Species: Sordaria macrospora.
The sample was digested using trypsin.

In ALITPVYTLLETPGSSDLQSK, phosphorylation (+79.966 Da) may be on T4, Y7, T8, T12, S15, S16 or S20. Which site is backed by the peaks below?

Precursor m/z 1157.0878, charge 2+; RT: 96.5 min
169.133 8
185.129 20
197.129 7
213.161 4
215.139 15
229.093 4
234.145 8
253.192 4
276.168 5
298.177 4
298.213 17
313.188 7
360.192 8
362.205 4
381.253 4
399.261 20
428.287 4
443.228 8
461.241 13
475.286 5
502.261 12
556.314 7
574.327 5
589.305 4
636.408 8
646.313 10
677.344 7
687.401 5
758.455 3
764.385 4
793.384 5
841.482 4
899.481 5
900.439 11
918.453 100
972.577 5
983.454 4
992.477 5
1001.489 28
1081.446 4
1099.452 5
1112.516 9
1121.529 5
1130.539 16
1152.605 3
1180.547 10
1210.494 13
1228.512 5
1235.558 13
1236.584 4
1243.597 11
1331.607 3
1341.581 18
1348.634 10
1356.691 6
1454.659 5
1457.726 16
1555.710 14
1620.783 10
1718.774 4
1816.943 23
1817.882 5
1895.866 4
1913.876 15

Modification at T12 explains y7 at 764.385 and y9 at 918.453; modification at S15 does not. For y10 at 1099.452, y11 at 1228.512 and y12 at 1341.581, T12 gives a match and placement on T8 gives none. y6 at 677.344, y7 at 764.385 and y9 at 918.453: consistent with T12, not with S16. T12 carries the modification: ALITPVYTLLET[Phospho]PGSSDLQSK.

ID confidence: 99%
Annotation:
169.133 int PV-CO
185.129 b2
197.129 int PV
215.139 int IT
234.145 y2
298.177 int TPV
298.213 b3
360.192 int PVY
362.205 y3
381.253 b4-H2O
399.261 b4
461.241 int TPVY
475.286 y4
574.327 int PVYTL
677.344 y6
758.455 b7
764.385 y7
841.482 b8-H2O
900.439 y9-H2O
918.453 y9
972.577 b9
1001.489 y10-H3PO4
1081.446 y10-H2O
1099.452 y10
1130.539 y11-H3PO4
1210.494 y11-H2O
1228.512 y11
1243.597 y12-H3PO4
1341.581 y12
1356.691 y13-H3PO4
1454.659 y13
1457.726 y14-H3PO4
1555.710 y14
1620.783 y15-H3PO4
1718.774 y15
1816.943 y17-H3PO4
1817.882 y16